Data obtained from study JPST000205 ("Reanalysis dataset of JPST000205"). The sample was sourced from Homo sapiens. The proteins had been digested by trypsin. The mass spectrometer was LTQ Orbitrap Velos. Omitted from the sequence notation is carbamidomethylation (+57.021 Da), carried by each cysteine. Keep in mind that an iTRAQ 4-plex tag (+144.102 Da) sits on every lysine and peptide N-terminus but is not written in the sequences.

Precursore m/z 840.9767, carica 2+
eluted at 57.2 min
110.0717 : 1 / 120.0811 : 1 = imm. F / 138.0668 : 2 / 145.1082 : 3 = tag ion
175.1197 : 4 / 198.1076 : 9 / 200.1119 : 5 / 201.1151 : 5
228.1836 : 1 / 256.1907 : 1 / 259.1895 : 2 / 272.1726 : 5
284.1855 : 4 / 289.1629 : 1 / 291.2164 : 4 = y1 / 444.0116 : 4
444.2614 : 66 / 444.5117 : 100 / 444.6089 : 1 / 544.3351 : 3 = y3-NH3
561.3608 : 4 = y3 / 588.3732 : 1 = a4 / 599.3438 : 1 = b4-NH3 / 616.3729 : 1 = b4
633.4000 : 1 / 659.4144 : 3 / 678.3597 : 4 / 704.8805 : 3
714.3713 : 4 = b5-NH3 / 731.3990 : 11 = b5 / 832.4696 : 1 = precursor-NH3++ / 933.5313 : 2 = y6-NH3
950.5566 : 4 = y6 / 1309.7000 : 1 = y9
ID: RAPFDLFENRK
Posterior probability: 0.90
Next best: none found
Mods: only the fixed ones | Formula: C71[13C]6H121N21[15N]2O19 | Theoretical neutral mass: 1679.9351 Da | Share of listed intensity explained: 16% | Bond coverage: 5 of 10 | Protein: Heat shock protein HSP 90-alpha (HSP90AA1, P07900) | Location: 346-356 | Organism: Homo sapiens | Neutral mass: 1679.939 Da | Order taken from the database: R1-A2, P3-F4, L6-E8, N9-R10